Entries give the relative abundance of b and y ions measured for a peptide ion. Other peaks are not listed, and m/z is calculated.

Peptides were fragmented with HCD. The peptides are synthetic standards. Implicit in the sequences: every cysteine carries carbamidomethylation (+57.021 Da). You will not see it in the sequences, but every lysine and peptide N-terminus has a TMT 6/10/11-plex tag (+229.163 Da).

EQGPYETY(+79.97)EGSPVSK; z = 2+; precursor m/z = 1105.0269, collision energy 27
659.429;1.00 [y4+]
463.308;0.83 [y2+]
487.271;0.81 [b2+]
359.213;0.63 [b1+]
376.276;0.53 [y1+]
544.293;0.48 [b3+]
803.482;0.44 [y6+]
933.452;0.41 [b6+]
1276.602;0.28 [y9+]
1406.571;0.23 [b9+]
746.461;0.22 [y5+]
804.409;0.21 [b5+]
1034.499;0.17 [b7+]
932.525;0.16 [y7+]
1550.625;0.16 [b11+]
1665.761;0.12 [y12+]
1746.746;0.12 [b13+]
1175.555;0.11 [y8+]
1722.782;0.11 [y13+]
1833.778;0.08 [b14+]
562.376;0.07 [y3+]
925.924;0.07 [y14++]
641.346;0.04 [b4+]

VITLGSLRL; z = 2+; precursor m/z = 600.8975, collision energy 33
535.350;1.00 [b8++]
329.239;0.92 [b1+]
872.556;0.67 [y8+]
759.472;0.42 [y7+]
800.508;0.35 [b6+]
442.323;0.33 [b2+]
543.370;0.27 [b3+]
656.454;0.23 [b4+]
545.341;0.21 [y5+]
713.476;0.21 [b5+]
658.425;0.15 [y6+]
913.592;0.10 [b7+]
288.203;0.06 [y2+]
132.102;0.04 [y1+]
488.319;0.04 [y4+]

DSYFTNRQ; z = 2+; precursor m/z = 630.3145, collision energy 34
557.280;1.00 [b7++]
595.292;0.86 [b3+]
345.197;0.77 [b1+]
742.361;0.70 [b4+]
915.432;0.66 [y7+]
432.229;0.40 [b2+]
843.409;0.31 [b5+]
147.076;0.29 [y1+]
957.452;0.21 [b6+]
665.337;0.14 [y5+]
518.268;0.13 [y4+]
828.400;0.11 [y6+]
303.178;0.10 [y2+]
417.220;0.09 [y3+]

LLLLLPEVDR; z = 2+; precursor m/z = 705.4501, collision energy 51
343.254;1.00 [b1+]
175.119;0.97 [y1+]
456.338;0.95 [b2+]
569.422;0.62 [b3+]
682.506;0.18 [b4+]
389.214;0.15 [y3+]
615.310;0.11 [y5+]
290.146;0.08 [y2+]
728.394;0.03 [y6+]
518.257;0.02 [y4+]
795.591;0.02 [b5+]
841.478;0.02 [y7+]
308.158;0.01 [y5++]
954.562;0.01 [y8+]
1067.646;0.01 [y9+]

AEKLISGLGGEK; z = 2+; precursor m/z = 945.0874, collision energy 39
376.276;1.00 [y1+]
900.592;0.72 [b4+]
876.499;0.67 [y7+]
787.508;0.62 [b3+]
619.361;0.45 [y4+]
1013.676;0.41 [b5+]
430.250;0.38 [b2+]
789.467;0.31 [y6+]
989.583;0.31 [y8+]
301.207;0.27 [b1+]
730.466;0.25 [y10++]
562.340;0.21 [y3+]
1100.708;0.20 [b6+]
1102.667;0.16 [y9+]
505.318;0.15 [y2+]
794.987;0.14 [y11++]
1157.729;0.14 [b7+]
732.445;0.12 [y5+]
1270.813;0.10 [b8+]
757.453;0.09 [b11++]
1513.899;0.07 [b11+]
1327.835;0.06 [b9+]
550.858;0.04 [b6++]
579.368;0.04 [b7++]
1384.856;0.04 [b10+]

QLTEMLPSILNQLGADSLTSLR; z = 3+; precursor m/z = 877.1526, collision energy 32
945.528;1.00 [b6+]
919.484;0.87 [y9+]
832.444;0.56 [b5+]
1032.568;0.35 [y10+]
701.403;0.26 [b4+]
676.399;0.20 [y6+]
1274.670;0.20 [y12+]
791.426;0.18 [y7+]
1129.612;0.14 [b8+]
862.463;0.12 [y8+]
1160.627;0.11 [y11+]
1387.754;0.11 [y13+]
1242.697;0.09 [b9+]
175.119;0.08 [y1+]
375.235;0.08 [y3+]
476.283;0.07 [y4+]
1355.781;0.05 [b10+]
288.203;0.04 [y2+]
471.313;0.04 [b2+]
589.367;0.04 [y5+]
1684.923;0.04 [y16+]
358.229;0.03 [b1+]
842.965;0.02 [y16++]

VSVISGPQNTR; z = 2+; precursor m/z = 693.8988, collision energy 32
1058.559;1.00 [y10+]
329.239;0.95 [b1+]
628.423;0.60 [b4+]
515.339;0.56 [b3+]
759.374;0.51 [y7+]
416.271;0.44 [b2+]
872.458;0.44 [y8+]
715.455;0.37 [b5+]
772.477;0.37 [b6+]
175.119;0.29 [y1+]
672.342;0.29 [y6+]
971.527;0.21 [y9+]
997.588;0.16 [b8+]
615.321;0.12 [y5+]
1212.679;0.10 [b10+]
1111.631;0.09 [b9+]
276.167;0.08 [y2+]
390.210;0.04 [y3+]

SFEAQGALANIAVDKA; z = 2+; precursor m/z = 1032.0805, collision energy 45
593.313;1.00 [b3+]
317.202;0.99 [b1+]
447.313;0.80 [y2+]
464.271;0.48 [b2+]
664.350;0.37 [b4+]
849.430;0.35 [b6+]
920.468;0.30 [b7+]
792.409;0.26 [b5+]
562.340;0.14 [y3+]
661.408;0.11 [y4+]
732.445;0.10 [y5+]
1033.552;0.10 [b8+]
1104.589;0.04 [b9+]
1218.632;0.04 [b10+]
845.529;0.02 [y6+]
959.572;0.02 [y7+]
572.350;0.01 [y9++]
1030.609;0.01 [y8+]
1143.693;0.01 [y9+]